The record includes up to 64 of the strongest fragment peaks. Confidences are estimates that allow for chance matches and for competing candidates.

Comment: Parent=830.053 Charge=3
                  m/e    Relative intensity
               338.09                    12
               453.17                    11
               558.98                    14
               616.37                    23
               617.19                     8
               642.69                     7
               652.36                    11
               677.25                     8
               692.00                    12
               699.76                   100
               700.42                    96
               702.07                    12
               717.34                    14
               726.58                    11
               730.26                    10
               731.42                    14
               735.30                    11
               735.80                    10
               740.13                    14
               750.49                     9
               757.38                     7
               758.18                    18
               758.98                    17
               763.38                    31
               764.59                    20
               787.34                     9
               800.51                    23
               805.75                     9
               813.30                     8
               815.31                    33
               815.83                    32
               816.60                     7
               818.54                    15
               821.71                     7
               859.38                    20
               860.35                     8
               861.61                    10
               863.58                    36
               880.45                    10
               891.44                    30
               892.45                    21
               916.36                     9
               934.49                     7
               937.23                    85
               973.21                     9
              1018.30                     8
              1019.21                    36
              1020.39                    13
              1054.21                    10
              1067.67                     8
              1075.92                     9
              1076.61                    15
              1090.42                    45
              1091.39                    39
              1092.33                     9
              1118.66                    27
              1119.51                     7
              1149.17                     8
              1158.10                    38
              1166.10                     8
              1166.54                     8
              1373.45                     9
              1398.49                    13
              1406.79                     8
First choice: (tmt)-SGPC(cam)VEGGPDNVAQQFYDYR
ID confidence: 99%
Competing matches: none close
Modified residues: a TMT 6/10/11-plex tag on the N-terminus and carbamidomethylation on C4; Theoretical neutral mass: 2487.1328 Da; Intensity explained: 50%; Cleavages seen: 12 of 19; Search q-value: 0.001; Precursor neutral mass: 2487.137 Da; Order taken from the database: S1-V5, P9-D10, N11-V12, Y19-R20
Peaks accounted for:
699.76 → b12^2+
937.23 → b16^2+
1090.42 → y8
1091.39 → y8 M+1
863.58 → b15^2+
815.31 → y14^2+
763.38 → y5
891.44 → y6
616.37 → y4
892.45 → y6 M+1
859.38 → b6
758.18 → y12^2+
1398.49 → b12
338.09 → y2
726.58 → b13-H2O^2+
453.17 → y3
652.36 → y10^2+
735.30 → b13^2+
730.26 → b5
1075.92 → b18^2+
787.34 → y13^2+
916.36 → b7
860.35 → b6 M+1
617.19 → y4 M+1

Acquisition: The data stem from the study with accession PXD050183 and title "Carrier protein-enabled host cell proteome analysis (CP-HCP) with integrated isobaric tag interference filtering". Derived from Escherichia coli. Sample conditions: strain: DH5-alpha; material: cell lysate digest; medium: LB broth. Cleaved with trypsin. Instrument: Orbitrap Fusion (fragmentation by CID). Low-resolution MS/MS; allow 0.5 m/z on fragment masses.